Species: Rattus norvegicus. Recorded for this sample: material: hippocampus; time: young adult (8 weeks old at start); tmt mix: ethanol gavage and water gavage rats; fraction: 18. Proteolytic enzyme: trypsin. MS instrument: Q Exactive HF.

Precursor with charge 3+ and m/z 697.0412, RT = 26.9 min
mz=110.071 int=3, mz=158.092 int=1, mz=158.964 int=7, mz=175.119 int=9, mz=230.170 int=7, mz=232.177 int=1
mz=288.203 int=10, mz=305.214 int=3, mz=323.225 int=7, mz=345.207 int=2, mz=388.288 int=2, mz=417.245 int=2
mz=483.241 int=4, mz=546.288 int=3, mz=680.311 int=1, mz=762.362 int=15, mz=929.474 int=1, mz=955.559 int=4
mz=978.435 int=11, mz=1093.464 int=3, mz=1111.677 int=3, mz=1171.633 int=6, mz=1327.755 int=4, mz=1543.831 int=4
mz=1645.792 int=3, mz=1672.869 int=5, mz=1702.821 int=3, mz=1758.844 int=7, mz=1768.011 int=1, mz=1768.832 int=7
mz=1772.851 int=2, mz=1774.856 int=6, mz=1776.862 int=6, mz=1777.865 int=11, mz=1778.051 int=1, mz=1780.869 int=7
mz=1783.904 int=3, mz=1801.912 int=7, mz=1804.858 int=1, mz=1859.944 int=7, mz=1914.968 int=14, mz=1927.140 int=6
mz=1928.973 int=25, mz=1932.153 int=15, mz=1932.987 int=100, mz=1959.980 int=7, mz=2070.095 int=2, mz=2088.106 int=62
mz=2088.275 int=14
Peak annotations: y6 at 762.362, y8 at 978.435, y2 at 288.203, y1 at 175.119, b10 at 1801.912, b9 at 1672.869, b6 at 1327.755, b8 at 1543.831, b4 at 1111.677, y4 at 546.288, tag ion at 305.214, b10-H2O at 1783.904, y9 at 1093.464, y3 at 417.245, y1-NH3 at 158.092
Candidate: [TMTpro]-KMK[TMTpro]DTDSEEEIR
ID confidence: low, 50%
Alternatives: K[TMTpro]MK[TMTpro]DTDSEEEIR (low, 45%)
The doubt is over which residue is modified.